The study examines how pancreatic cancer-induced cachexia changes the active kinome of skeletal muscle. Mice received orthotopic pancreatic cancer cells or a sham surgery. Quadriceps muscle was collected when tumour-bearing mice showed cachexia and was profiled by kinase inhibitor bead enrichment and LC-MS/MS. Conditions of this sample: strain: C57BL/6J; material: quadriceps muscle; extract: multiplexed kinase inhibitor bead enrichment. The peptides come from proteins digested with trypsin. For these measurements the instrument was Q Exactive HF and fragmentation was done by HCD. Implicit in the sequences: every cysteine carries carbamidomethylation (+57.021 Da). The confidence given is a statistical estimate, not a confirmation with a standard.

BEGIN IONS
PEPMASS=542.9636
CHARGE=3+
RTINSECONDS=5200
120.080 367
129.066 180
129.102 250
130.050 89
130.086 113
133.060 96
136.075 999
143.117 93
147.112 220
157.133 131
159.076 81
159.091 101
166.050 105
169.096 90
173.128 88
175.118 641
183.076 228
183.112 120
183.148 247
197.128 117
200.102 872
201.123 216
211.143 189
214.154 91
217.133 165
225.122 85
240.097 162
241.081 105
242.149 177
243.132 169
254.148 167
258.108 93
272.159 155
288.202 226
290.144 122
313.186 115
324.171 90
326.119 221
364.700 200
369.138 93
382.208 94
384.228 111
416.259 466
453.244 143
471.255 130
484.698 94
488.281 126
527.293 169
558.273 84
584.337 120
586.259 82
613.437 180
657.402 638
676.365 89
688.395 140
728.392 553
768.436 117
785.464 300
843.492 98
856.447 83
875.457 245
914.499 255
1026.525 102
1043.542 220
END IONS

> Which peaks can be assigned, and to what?
175.118 = y(1) +R; 288.202 = y(2) +I; 416.259 = y(3) +Q; 657.402 = y(5) +LQ; 785.464 = y(6) +Q; 914.499 = y(7) +E; 1043.542 = y(8) +E; 200.102 = b(2) +AQ; 313.186 = b(3) +I; 471.255 = b(5) +SA; 584.337 = b(6) +L; 527.293 = y(4)-NH3; 768.436 = y(6)-NH3; 1026.525 = y(8)-NH3; 183.076 = b(2)-NH3; 382.208 = b(4)-H2O; 453.244 = b(5)-H2O; 254.148 = int(ISA-H2O); 272.159 = int(ISA)

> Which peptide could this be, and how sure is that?
AQISALEEQLQQIR
ID confidence: 99%
Other candidates: -

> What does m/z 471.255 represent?
Assignment for m/z 471.255: b(5), i.e. the first 5 residues (AQISA), charge 1+.

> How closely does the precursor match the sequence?
The computed m/z is 542.9652; the error is therefore -2.9 ppm.